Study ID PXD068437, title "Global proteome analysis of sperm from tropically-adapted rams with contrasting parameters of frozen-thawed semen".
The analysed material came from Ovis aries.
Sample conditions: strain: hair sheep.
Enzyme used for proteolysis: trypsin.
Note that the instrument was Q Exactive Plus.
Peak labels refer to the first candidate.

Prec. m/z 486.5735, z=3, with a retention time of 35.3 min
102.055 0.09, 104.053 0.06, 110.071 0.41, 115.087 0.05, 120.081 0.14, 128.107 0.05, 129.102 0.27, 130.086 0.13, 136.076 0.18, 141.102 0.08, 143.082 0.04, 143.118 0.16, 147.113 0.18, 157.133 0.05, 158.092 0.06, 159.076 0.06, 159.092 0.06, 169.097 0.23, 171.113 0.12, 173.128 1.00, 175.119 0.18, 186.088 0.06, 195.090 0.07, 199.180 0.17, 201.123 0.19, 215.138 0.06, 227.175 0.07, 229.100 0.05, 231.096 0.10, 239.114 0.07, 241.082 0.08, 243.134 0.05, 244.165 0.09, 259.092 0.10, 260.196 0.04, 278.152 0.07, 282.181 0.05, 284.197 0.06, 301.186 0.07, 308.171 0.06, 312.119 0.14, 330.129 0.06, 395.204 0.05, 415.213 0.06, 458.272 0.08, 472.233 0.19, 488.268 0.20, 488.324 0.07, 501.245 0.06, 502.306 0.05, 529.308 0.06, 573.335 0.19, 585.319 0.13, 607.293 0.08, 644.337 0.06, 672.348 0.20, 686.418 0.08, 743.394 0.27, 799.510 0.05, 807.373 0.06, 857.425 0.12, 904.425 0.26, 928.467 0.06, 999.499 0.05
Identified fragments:
y1 147.113
y2 278.152
y3 415.213
y4 472.233
y5 585.319
y6 672.348
y7 743.394
y8 857.425
y9 928.467
y10 999.499
b2 201.123
y1-H2O 129.102
y1-NH3 130.086
a2 173.128
AA-CO internal 115.087
AA internal 143.082
LG-CO internal 143.118
AN-CO internal 158.092
AS internal 159.076
LG internal 171.113
AN internal 186.088
LE-CO internal 215.138
EE-CO internal 231.096
EE-H2O internal 241.082
LE internal 243.134
EE internal 259.092
LGH internal 308.171
EEA-H2O internal 312.119
EEA internal 330.129
SLGH internal 395.204
imm E 102.055
imm M 104.053
imm H 110.071
Peptide: SLEEAANASLGHMK
Assignment confidence: near certain
Modified residues: none; Molecular formula: C60H100N18O22S; Explained intensity: 61%; Backbone bonds with an ion: 11 of 13; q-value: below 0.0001; Observed mass: 1456.699 Da; Order not fixed by the main ion series: S1-L2